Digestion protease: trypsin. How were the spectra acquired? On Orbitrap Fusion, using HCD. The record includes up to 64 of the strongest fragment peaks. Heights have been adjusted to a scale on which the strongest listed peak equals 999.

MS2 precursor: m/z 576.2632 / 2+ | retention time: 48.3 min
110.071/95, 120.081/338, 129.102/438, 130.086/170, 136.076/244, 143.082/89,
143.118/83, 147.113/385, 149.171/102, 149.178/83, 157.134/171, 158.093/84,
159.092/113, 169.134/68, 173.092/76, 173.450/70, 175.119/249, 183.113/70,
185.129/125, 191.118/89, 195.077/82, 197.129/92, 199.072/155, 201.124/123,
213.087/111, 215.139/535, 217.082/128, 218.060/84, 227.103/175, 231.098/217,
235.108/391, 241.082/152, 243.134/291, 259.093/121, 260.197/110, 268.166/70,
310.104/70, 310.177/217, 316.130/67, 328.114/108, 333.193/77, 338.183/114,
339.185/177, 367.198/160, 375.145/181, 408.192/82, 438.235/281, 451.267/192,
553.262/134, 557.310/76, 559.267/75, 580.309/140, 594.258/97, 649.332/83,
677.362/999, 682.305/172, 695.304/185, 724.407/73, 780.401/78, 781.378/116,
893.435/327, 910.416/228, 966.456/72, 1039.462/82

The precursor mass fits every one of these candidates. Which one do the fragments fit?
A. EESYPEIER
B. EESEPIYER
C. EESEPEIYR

Best fit: C

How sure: secure, 99%
Peak identities: {"175.119": "y1", "338.183": "y2", "451.267": "y3", "580.309": "y4", "677.362": "y5", "339.185": "y5++", "893.435": "y7", "259.093": "b2", "158.093": "y1-NH3", "241.082": "b2-H2O", "328.114": "b3-H2O", "231.098": "a2", "136.076": "immonium Y"}